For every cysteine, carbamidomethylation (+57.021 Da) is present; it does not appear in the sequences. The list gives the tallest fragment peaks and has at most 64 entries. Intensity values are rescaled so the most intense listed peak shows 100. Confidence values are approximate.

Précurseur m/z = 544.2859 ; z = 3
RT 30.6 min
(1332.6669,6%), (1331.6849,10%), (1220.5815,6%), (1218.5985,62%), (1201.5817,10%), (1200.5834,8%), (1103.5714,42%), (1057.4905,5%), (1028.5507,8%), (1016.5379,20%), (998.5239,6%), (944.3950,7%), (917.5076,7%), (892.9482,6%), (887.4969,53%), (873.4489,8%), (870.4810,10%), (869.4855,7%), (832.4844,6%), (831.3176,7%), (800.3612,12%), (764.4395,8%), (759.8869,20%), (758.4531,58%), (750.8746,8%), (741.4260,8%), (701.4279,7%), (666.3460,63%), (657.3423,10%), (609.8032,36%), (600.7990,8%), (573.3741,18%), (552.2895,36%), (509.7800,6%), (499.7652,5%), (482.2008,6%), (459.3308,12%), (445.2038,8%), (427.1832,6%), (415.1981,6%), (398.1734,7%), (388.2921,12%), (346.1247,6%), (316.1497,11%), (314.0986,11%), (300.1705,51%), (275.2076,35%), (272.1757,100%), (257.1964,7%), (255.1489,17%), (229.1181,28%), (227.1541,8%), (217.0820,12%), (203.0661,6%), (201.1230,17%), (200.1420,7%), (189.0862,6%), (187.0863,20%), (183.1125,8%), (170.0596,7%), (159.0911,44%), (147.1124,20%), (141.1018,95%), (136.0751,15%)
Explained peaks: y1 at 147.11, y2 at 275.21, y3 at 388.29, y4 at 459.33, y5 at 573.37, y6 at 701.43, y7 at 758.45, y8 at 887.50, y9 at 1016.54, y10 at 1103.57, y10 2+ at 552.29, y11 at 1218.60, y11 2+ at 609.80, y12 at 1331.68, y12 2+ at 666.35, b2 at 300.17, y2-H2O at 257.20, y7-NH3 at 741.43, y8-H2O at 869.49, y9-H2O at 998.52, y9-H2O 2+ at 499.77, y11-H2O at 1200.58, y11-NH3 at 1201.58, y11-H2O 2+ at 600.80, y12-H2O 2+ at 657.34, y13-NH3 2+ at 750.87, a2 at 272.18, internal-SE-CO at 189.09, internal-LD-CO at 201.12, internal-DS at 203.07, internal-SE at 217.08, internal-LD at 229.12, internal-LDS at 316.15, internal-SEE at 346.12, internal-WLD at 415.20, imm(W) at 159.09
Peptide candidates:
* IWLDSEEGQNAIKK	99%
Modifications: none; Elemental formula: C72H115N19O24; Precursor mass error: -0.2 ppm; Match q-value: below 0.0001; Organism: Saccharomyces cerevisiae; Observed mass: 1629.836 Da; Order taken from the database: I1-W2

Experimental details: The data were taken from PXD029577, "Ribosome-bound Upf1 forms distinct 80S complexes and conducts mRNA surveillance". Sample species: Saccharomyces cerevisiae. RNase I-digested lysates; anti-FLAG immunopurification of ribosomes; sucrose cushion pelleting; short SDS-PAGE, in-gel trypsin digestion; nanoLC C18 reversed-phase, 60 min gradient; data-dependent HCD MS/MS on Orbitrap Fusion Lumos or Q Exactive. Sample details: method: Orbitrap Fusion Lumos, C-terminal FLAG tag dataset. The protease here was trypsin.